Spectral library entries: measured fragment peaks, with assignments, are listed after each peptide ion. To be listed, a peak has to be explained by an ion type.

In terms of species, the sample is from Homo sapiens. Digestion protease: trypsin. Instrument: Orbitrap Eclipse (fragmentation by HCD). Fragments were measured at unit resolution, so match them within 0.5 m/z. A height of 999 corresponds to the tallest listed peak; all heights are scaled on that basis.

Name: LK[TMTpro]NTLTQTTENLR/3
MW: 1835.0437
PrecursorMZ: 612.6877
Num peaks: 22
330.80 72 b3²⁺
367.24 88 y6²⁺
381.30 179 b4²⁺
402.42 97 y3
531.35 59 y4
546.48 438 b2
547.38 139 b2 13C
632.42 187 y5
660.47 93 b3
733.52 515 y6
761.63 135 b4
762.50 47 b4 13C
844.56 156 y7-NH3
846.67 58 a5
861.53 241 y7
862.43 129 y7 13C
874.65 68 b5
944.55 66 y8-H2O
962.61 999 y8
963.62 240 y8 13C
1058.65 66 y9-NH3
1075.74 274 y9
Estimated confidence: high

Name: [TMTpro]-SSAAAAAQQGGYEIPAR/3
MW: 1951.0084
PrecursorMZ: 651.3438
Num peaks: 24
343.24 687 y3
451.39 172 a2
456.33 216 y4
479.42 122 b2
550.41 256 b3
574.44 161 b10²⁺
585.38 98 y5
621.44 874 b4
622.51 253 b4 13C
692.52 694 b5
693.40 313 b5 13C
748.55 125 y6
763.57 469 b6
805.61 251 y7 or b14²⁺
834.61 304 b7
862.56 999 y8
863.56 406 y8 13C
962.58 156 b8
963.53 101 b8 13C
973.63 230 y9-NH3
974.74 123 y9-NH3 13C
990.64 292 y9
1118.75 131 y10
1119.78 112 y10 13C
Estimated confidence: high

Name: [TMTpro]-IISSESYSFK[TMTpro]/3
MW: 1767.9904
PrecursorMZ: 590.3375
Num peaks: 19
390.33 102 a1
418.38 493 b1
451.34 999 y1
452.33 224 y1 13C
531.46 433 b2
576.27 97 y7²⁺
598.52 593 y2
599.35 92 y2 13C
600.56 99 b3-H2O
618.47 400 b3
667.49 119 y3-H2O or y9-H2O²⁺
685.51 744 y3
687.50 109 b4-H2O
705.55 361 b4
706.63 95 b4 13C
834.54 386 b5
848.50 114 y4
921.68 504 b6
922.78 111 b6 13C
Estimated confidence: high

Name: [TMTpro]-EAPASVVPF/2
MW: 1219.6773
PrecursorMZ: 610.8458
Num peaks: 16
263.18 999 y2
434.35 195 b1
505.32 304 b2
506.39 26 b2 13C
673.48 148 b4
742.50 368 b5-H2O
743.46 23 b5-H2O 13C
760.56 454 b5
761.63 56 b5 13C
831.65 78 a6
841.57 173 b6-H2O
859.61 435 b6
860.55 59 b6 13C
930.71 36 a7
958.69 308 b7
959.58 31 b7 13C
Estimated confidence: high